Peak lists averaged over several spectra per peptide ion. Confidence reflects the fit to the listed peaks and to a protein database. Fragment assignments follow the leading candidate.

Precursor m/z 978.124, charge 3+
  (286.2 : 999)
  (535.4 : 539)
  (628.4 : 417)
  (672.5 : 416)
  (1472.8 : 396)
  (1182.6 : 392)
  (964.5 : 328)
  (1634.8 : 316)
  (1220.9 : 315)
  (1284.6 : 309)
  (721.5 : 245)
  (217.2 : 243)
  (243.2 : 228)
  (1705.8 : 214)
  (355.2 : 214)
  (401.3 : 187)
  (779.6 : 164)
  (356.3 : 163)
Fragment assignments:
| m/z | ion |
|---|---|
| 286.2 | b3 |
| 535.4 | y5 |
| 628.4 | b7 |
| 672.5 | y6 |
| 964.5 | y8 |
| 1182.6 | y10 |
| 1634.8 | y14 |
| 1705.8 | y15 |
Peptide call: DAVLDGGIPFNKAYGMTAFEYHGTDSR
Confidence: 90%
Formula: C130H190N34O42S
Calculated mass: 2931.3498 Da
Share of listed intensity explained: 60%
Bond coverage: 8 of 26
Protein: Caffeic acid 3-O-methyltransferase (COMT, Q06509)
Position in protein: 146-172
Residues whose order the peaks leave open: D1-V3, L4-G7, I8-K12, Y14-T17, A18-F19, E20-Y21, G23-R27

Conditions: Origin (species): Zea mays. Fragmented using HCD. Fragment m/z values are accurate only to about 0.5.